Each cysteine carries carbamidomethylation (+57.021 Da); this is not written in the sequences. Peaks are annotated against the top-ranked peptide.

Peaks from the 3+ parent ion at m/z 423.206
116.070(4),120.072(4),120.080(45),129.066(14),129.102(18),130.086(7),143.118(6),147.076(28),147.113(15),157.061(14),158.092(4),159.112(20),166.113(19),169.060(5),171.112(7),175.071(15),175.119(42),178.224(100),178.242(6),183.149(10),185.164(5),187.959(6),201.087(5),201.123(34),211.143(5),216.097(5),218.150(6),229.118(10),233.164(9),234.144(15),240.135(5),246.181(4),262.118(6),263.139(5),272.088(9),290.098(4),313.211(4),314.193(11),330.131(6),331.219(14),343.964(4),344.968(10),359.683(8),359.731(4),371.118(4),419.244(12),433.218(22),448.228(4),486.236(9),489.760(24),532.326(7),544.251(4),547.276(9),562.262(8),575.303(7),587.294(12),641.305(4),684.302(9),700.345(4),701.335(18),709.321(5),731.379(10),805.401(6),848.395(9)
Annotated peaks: y1 +R 175.119; y2 +R 331.219; y2^2 166.113; y6^2 359.683; y7^2 +F 433.218; y8^2 +L 489.760; y9^2 +D 547.276; b2 +SS 175.071; b3 +D 290.098; y1-NH3 158.092; y2-H2O 313.211; y2-NH3 314.193; y4-NH3 486.236; y5-NH3 587.294; y6-H2O 700.345; y6-NH3 701.335; y7-NH3 848.395; b2-H2O 157.061; b3-H2O 272.088; a2 147.076; DL-CO internal 201.123; NT internal 216.097; DL internal 229.118; FN internal 262.118; immonium F 120.080
Proposed sequence: SSDLFNTGDRR
Probability: 99%
Other candidates: nothing close
Intensity explained: 50% | Neutral mass: 1266.596 Da | Order not shown by the fragments: N6-D9

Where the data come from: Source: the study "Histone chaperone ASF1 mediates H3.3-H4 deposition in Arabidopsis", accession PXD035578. The sample originates from Arabidopsis thaliana. The sample: strain: Col-0; method: IP-MS, 140 min gradient, Orbitrap. The digest was prepared with trypsin. Peptide fragmentation: HCD.